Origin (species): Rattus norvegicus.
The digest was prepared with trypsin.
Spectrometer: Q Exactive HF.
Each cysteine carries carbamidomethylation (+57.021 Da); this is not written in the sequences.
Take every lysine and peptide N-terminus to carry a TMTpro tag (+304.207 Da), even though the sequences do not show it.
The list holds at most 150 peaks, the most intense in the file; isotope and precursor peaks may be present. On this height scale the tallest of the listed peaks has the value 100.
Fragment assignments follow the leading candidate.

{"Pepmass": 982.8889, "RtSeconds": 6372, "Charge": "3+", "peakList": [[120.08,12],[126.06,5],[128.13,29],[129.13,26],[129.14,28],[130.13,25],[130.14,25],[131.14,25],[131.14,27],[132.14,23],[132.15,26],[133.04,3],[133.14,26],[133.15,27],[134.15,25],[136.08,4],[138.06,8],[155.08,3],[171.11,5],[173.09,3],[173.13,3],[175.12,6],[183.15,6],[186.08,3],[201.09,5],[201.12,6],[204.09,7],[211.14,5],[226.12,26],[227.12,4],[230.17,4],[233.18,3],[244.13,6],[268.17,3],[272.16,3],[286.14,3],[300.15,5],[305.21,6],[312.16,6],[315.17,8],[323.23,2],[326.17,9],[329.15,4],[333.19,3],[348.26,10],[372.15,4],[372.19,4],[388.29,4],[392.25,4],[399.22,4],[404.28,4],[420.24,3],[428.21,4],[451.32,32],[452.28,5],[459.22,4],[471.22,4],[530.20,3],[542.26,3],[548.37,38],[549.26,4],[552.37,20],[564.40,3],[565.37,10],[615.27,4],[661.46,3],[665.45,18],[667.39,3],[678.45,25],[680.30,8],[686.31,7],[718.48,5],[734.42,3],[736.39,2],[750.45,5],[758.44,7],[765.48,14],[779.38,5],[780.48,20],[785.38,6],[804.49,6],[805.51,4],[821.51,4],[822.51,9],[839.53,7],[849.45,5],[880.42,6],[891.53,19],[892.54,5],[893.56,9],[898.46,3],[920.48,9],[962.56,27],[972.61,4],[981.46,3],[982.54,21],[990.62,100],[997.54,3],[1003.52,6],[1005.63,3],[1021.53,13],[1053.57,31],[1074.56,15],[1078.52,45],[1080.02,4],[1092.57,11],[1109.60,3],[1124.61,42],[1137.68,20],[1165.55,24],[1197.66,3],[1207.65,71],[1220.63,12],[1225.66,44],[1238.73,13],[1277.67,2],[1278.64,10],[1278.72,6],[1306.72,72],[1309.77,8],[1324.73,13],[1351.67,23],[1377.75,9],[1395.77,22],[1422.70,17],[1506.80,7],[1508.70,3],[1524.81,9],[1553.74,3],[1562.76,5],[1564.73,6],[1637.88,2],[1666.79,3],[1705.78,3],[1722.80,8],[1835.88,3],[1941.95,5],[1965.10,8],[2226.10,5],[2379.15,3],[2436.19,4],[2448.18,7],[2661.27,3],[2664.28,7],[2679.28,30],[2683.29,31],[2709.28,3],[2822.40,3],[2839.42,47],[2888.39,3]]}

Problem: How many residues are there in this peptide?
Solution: The peptide has 22 residues.

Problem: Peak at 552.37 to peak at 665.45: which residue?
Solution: Difference 113.08, in line with leucine or isoleucine (L/I) (residue mass 113.08).

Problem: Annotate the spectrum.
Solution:
451.32  y1
552.37  y2
665.45  y3
780.48  y4
893.56  y5
990.62  y6
1137.68  y7
1238.73  y8
1309.77  y9
452.28  b1
565.37  b2
678.45  b3
765.48  b4
822.51  b5
1053.57  b7
1124.61  b8
1225.66  b9
1324.73  b10
1395.77  b11
1524.81  b12
1637.88  b13
972.61  y6-H2O
804.49  b5-H2O
1207.65  b9-H2O
1306.72  b10-H2O
1377.75  b11-H2O
1506.80  b12-H2O
1197.66  a9
155.08  internal-AT-H2O
171.11  internal-VA
173.09  internal-AT
173.13  internal-LS-CO
183.15  internal-PL-CO
201.09  internal-AE
201.12  internal-LS
211.14  internal-PL
226.12  internal-AAT-H2O
244.13  internal-AAT
272.16  internal-ATV
300.15  internal-VAE
326.17  internal-PLD
120.08  F immonium
133.04  C(cam) immonium
305.21  tag ion
128.13  reporter ion
129.13  reporter ion
129.14  reporter ion
130.13  reporter ion
130.14  reporter ion
131.14  reporter ion
131.14  reporter ion
132.14  reporter ion
132.15  reporter ion
133.14  reporter ion
133.15  reporter ion
134.15  reporter ion
227.12  internal-AAT-H2O 13C

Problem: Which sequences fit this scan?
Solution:
  FLLSGCAATVAELATFPLDLTK: 0.99

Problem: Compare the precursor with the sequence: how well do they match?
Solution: The mass error is +0.5 ppm, as the calculated m/z is 982.8884.

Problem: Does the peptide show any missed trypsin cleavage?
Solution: Missed sites: 0.

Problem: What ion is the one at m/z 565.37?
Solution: For m/z 565.37, the assignment is b2: the first 2 residues (FL), charge 1+.